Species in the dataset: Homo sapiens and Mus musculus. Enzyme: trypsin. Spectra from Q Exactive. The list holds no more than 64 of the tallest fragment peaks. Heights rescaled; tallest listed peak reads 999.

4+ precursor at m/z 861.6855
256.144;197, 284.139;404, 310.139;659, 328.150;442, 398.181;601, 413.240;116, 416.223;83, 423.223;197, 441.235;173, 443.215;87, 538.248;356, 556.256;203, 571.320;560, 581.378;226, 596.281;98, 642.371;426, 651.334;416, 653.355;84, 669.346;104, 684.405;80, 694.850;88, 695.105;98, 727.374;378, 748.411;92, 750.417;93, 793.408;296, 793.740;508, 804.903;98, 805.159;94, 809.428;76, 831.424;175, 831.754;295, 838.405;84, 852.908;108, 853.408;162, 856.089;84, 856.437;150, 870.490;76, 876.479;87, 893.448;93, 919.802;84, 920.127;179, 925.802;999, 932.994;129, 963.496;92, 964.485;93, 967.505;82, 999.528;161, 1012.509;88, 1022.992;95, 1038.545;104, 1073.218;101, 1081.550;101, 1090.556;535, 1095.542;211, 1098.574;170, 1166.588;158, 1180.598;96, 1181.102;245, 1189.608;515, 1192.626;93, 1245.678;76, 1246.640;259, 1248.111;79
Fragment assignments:
642.371  y11(2+)
748.411  y13(2+)
932.994  y18(2+)
1090.556  y21(2+)
727.374  y21(3+)
1189.608  y23(2+)
793.408  y23(3+)
831.424  y24(3+)
893.448  y25(3+)
925.802  y26(3+)
963.496  y27(3+)
556.256  b5
669.346  b6
1081.550  y21-H2O(2+)
1180.598  y23-H2O(2+)
1181.102  y23-NH3(2+)
538.248  b5-H2O
651.334  b6-H2O
256.144  int PW-CO
284.139  int PW
310.139  int PET-H2O
328.150  int PET
398.181  int PWN
441.235  int LPET
596.281  int PWNPT
793.740  y23(3+) M+1
831.754  y24(3+) M+1
Rank 1: DLPETIPWNPTPSMGGPGTPDSRPPFLSRPAR
Confidence in the match: 0.90
Theoretical neutral mass: 3442.7092 Da
Precursor error: +1.1 ppm
Matched intensity: 64%
Bonds covered: 9 of 31
Protein match: Serine/threonine-protein kinase N1 (PKN1, Q16512)
Residues whose order the peaks leave open: D1-T5, P10-T11, P12-M14, G15-T19, P20-D21, S22-R32